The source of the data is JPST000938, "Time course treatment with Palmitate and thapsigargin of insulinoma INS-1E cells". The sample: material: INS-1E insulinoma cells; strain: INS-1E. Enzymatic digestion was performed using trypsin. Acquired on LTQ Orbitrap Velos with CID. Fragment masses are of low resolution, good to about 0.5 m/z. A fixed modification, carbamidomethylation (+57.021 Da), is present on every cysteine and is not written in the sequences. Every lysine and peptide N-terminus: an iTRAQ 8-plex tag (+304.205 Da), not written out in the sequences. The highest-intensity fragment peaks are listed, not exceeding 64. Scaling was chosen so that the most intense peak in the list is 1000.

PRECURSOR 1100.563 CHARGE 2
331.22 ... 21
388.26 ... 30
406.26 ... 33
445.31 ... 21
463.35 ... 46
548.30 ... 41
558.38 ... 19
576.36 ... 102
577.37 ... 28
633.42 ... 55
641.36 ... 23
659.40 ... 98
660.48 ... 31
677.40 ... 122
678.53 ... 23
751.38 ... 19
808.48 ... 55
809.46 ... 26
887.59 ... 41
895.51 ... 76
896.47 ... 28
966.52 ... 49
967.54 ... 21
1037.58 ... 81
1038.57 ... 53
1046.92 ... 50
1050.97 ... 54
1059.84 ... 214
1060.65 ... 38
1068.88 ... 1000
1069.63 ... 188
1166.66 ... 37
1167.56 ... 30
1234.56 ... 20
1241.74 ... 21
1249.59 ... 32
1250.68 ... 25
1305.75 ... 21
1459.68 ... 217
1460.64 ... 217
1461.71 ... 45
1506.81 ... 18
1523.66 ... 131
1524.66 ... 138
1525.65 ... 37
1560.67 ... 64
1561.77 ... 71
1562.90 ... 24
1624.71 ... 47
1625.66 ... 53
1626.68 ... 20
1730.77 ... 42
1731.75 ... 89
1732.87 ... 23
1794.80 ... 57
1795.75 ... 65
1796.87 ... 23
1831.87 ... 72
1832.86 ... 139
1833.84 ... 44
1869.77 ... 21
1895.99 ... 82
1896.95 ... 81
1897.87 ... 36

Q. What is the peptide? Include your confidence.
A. TGLTPLM[Oxidation]EAASGGYAEVGR
Assignment confidence: high
Not ruled out: none in contention

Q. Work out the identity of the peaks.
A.
1524.66 → y(15) 13C
1523.66 → y(15)
677.40 → b(4)
576.36 → b(3)
659.40 → b(4)-H2O
1037.58 → y(11)
895.51 → y(9)
1795.75 → y(18) 13C
1794.80 → y(18)
808.48 → y(8)
1038.57 → y(11) 13C
1625.66 → y(16) 13C
966.52 → y(10)
1624.71 → y(16)
463.35 → b(2)
887.59 → b(6)
548.30 → a(3)
1166.66 → y(12)
406.26 → b(1)
660.48 → b(4)-H2O 13C
1167.56 → y(12) 13C
896.47 → y(9) 13C
577.37 → b(3) 13C
809.46 → y(8) 13C
678.53 → b(4) 13C
1305.75 → b(10)
331.22 → y(3)
967.54 → y(10) 13C
445.31 → b(2)-H2O
1869.77 → b(16)
1234.56 → b(9)
751.38 → y(7)
558.38 → b(3)-H2O
1506.81 → b(13)

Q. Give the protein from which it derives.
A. Ankyrin repeat domain-containing protein 17 (Ankrd17, A0A8I6AAR9, Rattus norvegicus), residues 1294 to 1312; number of other genes with the same peptide: 2.

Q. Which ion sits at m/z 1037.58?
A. At m/z 1037.58: y(11), corresponding to the last 11 residues (AASGGYAEVGR), charge 1+.

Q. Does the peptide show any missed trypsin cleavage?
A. Missed sites: 0.